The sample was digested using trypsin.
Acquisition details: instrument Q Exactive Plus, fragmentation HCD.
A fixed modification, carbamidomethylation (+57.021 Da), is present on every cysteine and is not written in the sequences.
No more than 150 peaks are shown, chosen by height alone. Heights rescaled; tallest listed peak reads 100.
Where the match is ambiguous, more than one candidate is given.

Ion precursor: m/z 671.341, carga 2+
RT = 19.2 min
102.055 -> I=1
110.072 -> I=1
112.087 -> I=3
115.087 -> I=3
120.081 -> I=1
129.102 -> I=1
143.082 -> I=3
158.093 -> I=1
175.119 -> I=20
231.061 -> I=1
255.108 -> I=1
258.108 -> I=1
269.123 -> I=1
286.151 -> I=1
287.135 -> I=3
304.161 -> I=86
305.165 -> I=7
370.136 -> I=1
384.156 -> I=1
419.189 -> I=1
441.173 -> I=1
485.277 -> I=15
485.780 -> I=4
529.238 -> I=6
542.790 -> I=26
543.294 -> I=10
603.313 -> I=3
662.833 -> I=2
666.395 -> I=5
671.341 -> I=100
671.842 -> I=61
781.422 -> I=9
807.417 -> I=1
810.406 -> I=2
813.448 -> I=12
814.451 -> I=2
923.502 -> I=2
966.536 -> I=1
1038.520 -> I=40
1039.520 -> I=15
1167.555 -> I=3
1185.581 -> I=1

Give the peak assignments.
y1 +R at 175.119, y2 +E at 304.161, y3 +D at 419.189, y5 +AL at 603.313, y7 +PI at 813.448, y8(2+) +R at 485.277, y9(2+) +D at 542.790, b2 +AA at 143.082, b3 +D at 258.108, b5 +DR at 529.238, b8 +PIA at 810.406, b9 +L at 923.502, b10 +D at 1038.520, b11 +E at 1167.555, y1-NH3 at 158.093, y2-H2O at 286.151, y2-NH3 at 287.135, a2 at 115.087, parent-NH3(2+) at 662.833, parent(2+) at 671.341, internal DD at 231.061, immonium E at 102.055, immonium R-NH3 at 112.087, y2 M+1 at 305.165, y8(2+) M+1 at 485.780, y9(2+) M+1 at 543.294, parent(2+) M+1 at 671.842, y7 M+1 at 814.451, b10 M+1 at 1039.520

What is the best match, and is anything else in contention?
AADDRPIALDER
Probability correct: 0.99